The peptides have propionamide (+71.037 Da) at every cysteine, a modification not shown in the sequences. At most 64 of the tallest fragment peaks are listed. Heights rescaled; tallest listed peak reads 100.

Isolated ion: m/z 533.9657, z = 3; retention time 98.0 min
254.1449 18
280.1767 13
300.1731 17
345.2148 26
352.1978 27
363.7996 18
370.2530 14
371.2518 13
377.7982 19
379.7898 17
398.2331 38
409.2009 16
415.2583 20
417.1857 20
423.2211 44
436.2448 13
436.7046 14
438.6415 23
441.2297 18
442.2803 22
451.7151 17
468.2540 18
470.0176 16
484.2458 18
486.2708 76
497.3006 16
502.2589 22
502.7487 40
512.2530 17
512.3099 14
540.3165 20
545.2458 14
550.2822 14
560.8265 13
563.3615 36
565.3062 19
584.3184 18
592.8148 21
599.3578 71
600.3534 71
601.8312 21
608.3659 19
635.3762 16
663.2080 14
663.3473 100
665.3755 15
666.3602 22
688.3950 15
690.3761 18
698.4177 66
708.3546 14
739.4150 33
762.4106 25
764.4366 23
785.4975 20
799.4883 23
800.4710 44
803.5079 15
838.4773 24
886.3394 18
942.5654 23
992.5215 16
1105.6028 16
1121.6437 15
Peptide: GQLVPLETVLDM[Oxidation]LR
Estimated probability: 0.90
Mods: oxidation on M12 | Error: +3.2 ppm | Share of listed intensity explained: 27% | Backbone bonds with an ion: 5 of 13 | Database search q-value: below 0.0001 | From protein: Adenylate kinase isoenzyme 1 (AK1, P00568) | Position in protein: 64-77 | Organism: Homo sapiens | Residues the ladder does not order: G1-V4, E7-T8, L10-R14
Marked peaks:
254.1449 18 unassigned
280.1767 13 unassigned
300.1731 17 unassigned
345.2148 26 unassigned
352.1978 27 unassigned
363.7996 18 unassigned
370.2530 14 unassigned
371.2518 13 unassigned
377.7982 19 unassigned
379.7898 17 unassigned
398.2331 38 b4
409.2009 16 unassigned
415.2583 20 unassigned
417.1857 20 unassigned
423.2211 44 unassigned
436.2448 13 unassigned
436.7046 14 unassigned
438.6415 23 unassigned
441.2297 18 unassigned
442.2803 22 unassigned
451.7151 17 unassigned
468.2540 18 unassigned
470.0176 16 unassigned
484.2458 18 unassigned
486.2708 76 y4-CH4SO
497.3006 16 unassigned
502.2589 22 unassigned
502.7487 40 unassigned
512.2530 17 unassigned
512.3099 14 unassigned
540.3165 20 unassigned
545.2458 14 unassigned
550.2822 14 unassigned
560.8265 13 unassigned
563.3615 36 unassigned
565.3062 19 unassigned
584.3184 18 unassigned
592.8148 21 y10-H2O++
599.3578 71 unassigned
600.3534 71 unassigned
601.8312 21 y10++
608.3659 19 b6
635.3762 16 unassigned
663.2080 14 unassigned
663.3473 100 y5
665.3755 15 unassigned
666.3602 22 unassigned
688.3950 15 unassigned
690.3761 18 unassigned
698.4177 66 y6-CH4SO
708.3546 14 unassigned
739.4150 33 unassigned
762.4106 25 y6
764.4366 23 unassigned
785.4975 20 unassigned
799.4883 23 unassigned
800.4710 44 unassigned
803.5079 15 unassigned
838.4773 24 b8
886.3394 18 unassigned
942.5654 23 unassigned
992.5215 16 y8
1105.6028 16 y9
1121.6437 15 unassigned

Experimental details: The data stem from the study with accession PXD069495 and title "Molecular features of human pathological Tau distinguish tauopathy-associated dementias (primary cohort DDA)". Sampled organism(s): Homo sapiens. The sample: material: cerebral cortex; clinical group: Alzheimer disease; extract: sarkosyl-insoluble fraction. Cleavage enzyme: trypsin. The mass spectrometer was timsTOF Pro.